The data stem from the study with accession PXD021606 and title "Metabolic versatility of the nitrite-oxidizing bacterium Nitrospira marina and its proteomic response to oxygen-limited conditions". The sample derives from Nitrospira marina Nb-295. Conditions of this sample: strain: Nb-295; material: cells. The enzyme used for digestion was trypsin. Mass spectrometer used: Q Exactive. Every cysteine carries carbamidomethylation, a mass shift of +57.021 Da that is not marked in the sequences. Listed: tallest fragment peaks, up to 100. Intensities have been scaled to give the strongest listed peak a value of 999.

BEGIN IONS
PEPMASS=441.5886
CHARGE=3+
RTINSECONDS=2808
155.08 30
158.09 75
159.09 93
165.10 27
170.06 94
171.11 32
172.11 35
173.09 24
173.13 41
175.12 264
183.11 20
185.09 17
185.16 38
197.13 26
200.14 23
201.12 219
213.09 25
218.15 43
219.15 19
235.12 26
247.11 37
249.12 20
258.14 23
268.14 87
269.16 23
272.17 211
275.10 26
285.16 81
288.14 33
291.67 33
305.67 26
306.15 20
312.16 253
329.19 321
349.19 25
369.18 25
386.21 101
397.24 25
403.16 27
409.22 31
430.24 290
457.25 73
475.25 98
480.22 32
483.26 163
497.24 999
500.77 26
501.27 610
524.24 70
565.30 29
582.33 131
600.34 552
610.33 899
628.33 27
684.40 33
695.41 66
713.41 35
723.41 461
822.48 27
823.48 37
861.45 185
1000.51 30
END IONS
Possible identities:
- QRPDIIVATPGR (99%)
Mods: none; Formula: C57H99N19O17; Calculated monoisotopic mass: 1321.7466 Da; Precursor error: -2.0 ppm; Share of listed intensity explained: 74%; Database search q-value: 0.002; Observed mass: 1321.744 Da
Fragment annotation:
mz,ion
175.12,y1
329.19,y3
165.10,y3++
430.24,y4
501.27,y5
600.34,y6
285.16,b2
497.24,b4
249.12,b4++
610.33,b5
305.67,b5++
723.41,b6
822.48,b7
158.09,y1-NH3
312.16,y3-NH3
483.26,y5-H2O
582.33,y6-H2O
291.67,y6-H2O++
695.41,y7-H2O
268.14,b2-NH3
480.22,b4-NH3
155.08,internal PG
171.11,internal VA
173.09,internal AT
185.09,internal PD-CO
213.09,internal PD